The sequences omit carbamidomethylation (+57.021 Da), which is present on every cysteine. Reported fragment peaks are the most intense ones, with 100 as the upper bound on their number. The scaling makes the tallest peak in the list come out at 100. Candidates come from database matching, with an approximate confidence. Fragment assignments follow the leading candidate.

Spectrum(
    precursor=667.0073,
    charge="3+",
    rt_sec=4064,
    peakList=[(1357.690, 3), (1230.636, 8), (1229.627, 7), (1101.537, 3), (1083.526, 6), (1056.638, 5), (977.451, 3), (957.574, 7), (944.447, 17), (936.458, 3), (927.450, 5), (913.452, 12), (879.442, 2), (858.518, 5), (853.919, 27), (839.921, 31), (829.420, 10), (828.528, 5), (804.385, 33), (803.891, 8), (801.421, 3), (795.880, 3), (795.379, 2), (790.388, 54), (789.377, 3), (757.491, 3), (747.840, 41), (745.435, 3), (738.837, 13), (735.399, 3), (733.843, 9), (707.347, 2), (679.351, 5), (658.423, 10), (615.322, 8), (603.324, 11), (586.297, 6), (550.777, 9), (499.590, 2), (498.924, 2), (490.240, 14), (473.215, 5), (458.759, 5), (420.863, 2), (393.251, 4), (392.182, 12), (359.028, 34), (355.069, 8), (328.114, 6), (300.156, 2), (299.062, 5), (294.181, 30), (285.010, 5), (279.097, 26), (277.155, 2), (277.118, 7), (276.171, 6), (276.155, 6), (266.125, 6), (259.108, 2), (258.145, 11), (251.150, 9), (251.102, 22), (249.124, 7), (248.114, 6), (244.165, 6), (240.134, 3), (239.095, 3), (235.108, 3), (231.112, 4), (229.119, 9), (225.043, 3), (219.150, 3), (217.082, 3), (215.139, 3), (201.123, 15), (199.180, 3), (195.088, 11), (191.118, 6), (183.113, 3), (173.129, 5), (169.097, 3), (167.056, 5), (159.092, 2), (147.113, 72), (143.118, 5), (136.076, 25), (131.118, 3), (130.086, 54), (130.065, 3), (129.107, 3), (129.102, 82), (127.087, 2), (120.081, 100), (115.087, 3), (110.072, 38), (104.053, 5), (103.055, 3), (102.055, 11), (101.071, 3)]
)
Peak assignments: 147.11 y1, 276.16 y2, 458.76 y7++, 1229.63 y10, 615.32 y10++, 1357.69 y12, 679.35 y12++, 279.10 b2, 392.18 b3, 129.10 y1-H2O, 130.09 y1-NH3, 258.15 y2-H2O, 936.46 b9-H2O, 853.92 b15-NH3++, 251.10 a2, 266.13 int(HGA), 102.06 E immonium, 110.07 H immonium, 136.08 Y immonium, 1230.64 y10 13C
Suggested sequence: DYLLHGAPSEIREELEK
How sure: 0.90
Modifications: none
Molecular formula: C88H139N23O30
Monoisotopic mass: 1998.0058 Da
Precursor error: -2.9 ppm
Matched intensity: 38%
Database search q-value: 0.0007
Neutral mass: 1998.000 Da

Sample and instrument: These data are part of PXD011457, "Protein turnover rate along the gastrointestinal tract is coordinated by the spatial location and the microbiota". This one is from Mus musculus. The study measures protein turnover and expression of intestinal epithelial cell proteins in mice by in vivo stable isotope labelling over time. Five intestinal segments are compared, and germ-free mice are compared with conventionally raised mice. Experimental condition: fraction: SAX fraction pH 3. Proteins were cut into peptides with trypsin. Note that fragmentation was by HCD.